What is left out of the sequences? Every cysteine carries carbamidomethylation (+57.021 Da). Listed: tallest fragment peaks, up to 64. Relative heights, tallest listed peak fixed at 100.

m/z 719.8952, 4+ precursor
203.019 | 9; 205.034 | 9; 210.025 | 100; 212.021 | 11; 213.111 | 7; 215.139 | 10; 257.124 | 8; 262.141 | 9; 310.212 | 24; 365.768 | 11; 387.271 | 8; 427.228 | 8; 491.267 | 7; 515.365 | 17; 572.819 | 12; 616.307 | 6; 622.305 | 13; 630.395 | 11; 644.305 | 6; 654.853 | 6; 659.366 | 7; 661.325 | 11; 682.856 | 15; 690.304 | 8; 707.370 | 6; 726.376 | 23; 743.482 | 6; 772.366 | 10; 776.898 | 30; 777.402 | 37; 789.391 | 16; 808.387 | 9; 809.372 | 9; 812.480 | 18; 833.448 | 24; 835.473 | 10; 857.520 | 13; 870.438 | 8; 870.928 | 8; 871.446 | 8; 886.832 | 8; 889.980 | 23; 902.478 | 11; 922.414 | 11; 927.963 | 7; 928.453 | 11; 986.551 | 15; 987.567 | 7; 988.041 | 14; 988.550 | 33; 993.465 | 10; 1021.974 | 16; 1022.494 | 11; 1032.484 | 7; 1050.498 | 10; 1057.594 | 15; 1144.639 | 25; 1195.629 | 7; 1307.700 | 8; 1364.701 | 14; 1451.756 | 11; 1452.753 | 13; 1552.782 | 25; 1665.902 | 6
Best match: AAVNAAYAGIPVIITSGYSAENIDKVLR
Match confidence: confident
Lower-ranked matches: none close
PTMs: none | Formula: C129H210N34O40 | Monoisotopic mass: 2875.5444 Da | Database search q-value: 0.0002 | Measured neutral mass: 2875.552 Da
Ions assigned:
215.139  IT internal
257.124  NAA internal
310.212  IPV internal
387.271  y3
427.228  b5
515.365  y4
572.819  y10 2+
630.395  y5
644.305  b7-NH3
661.325  b7
682.856  y12 2+
726.376  y13 2+
743.482  y6
772.366  b9-NH3
776.898  y14 2+
777.402  y14 2+ isotope
789.391  b9
833.448  y15 2+
857.520  y7
889.980  y16 2+
902.478  b10
986.551  y8
988.041  y18 2+
988.550  y18 2+ isotope
1057.594  y9
1144.639  y10
1307.700  y11
1364.701  y12
1451.756  y13
1452.753  y13 isotope
1552.782  y14
1665.902  y15

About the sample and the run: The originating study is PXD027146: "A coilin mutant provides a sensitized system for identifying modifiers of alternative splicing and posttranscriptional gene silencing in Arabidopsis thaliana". The sample is from Arabidopsis thaliana. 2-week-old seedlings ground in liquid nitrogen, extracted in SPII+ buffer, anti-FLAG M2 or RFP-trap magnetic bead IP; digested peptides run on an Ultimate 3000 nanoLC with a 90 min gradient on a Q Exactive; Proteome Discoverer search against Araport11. Sample details: strain: Col-0; material: seedlings; time: 2 weeks old. Digested with trypsin. Recorded with HCD fragmentation (instrument: Q Exactive).